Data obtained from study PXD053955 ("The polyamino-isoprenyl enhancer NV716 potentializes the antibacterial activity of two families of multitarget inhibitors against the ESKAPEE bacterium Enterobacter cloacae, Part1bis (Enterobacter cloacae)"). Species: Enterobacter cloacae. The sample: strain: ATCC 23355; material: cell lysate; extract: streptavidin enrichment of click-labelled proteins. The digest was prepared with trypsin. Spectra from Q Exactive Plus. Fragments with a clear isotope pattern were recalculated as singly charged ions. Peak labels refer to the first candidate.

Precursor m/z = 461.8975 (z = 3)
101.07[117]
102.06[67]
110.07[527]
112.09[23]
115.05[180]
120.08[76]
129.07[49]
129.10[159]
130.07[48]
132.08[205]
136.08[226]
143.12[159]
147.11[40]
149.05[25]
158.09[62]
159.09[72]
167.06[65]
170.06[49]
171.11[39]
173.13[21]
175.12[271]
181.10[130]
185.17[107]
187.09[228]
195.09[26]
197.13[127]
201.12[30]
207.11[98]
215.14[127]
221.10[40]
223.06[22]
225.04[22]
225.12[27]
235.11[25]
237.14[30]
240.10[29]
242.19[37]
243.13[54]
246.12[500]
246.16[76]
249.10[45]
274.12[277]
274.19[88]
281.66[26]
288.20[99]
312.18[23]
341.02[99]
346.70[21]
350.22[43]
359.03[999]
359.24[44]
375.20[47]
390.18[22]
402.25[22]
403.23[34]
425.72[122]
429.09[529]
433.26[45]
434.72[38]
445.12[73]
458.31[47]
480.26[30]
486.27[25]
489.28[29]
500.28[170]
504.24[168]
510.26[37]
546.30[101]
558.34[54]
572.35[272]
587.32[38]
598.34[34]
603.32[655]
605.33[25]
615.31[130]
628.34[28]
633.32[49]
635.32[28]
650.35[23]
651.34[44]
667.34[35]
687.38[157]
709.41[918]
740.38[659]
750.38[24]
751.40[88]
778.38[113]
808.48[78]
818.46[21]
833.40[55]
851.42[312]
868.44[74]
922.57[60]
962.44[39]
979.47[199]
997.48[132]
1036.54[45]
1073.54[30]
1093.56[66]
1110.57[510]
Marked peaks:
y1 175.12
y2 274.19
y5 489.28
y6 546.30
y7 603.32
y8 740.38
y9 868.44
y9++ 434.72
y10 997.48
y11 1110.57
b2 274.12
y1-NH3 158.09
y9-NH3 851.42
y9-H2O++ 425.72
y10-H2O 979.47
a2 246.12
immonium Q 101.07
immonium E 102.06
immonium H 110.07
immonium R-NH3 112.09
immonium W 159.09
Likeliest peptide: SWLEQHGGGGTVR
Estimated probability: 0.99
Formula: C59H90N20O19
Mass error: +1.1 ppm
Bond coverage: 9 of 12
Protein: Amidohydrolase (HWQ14_17550, A0A7H8UHP5)
Species: Enterobacter cloacae
Residues the ladder does not order: S1-W2, G9-T11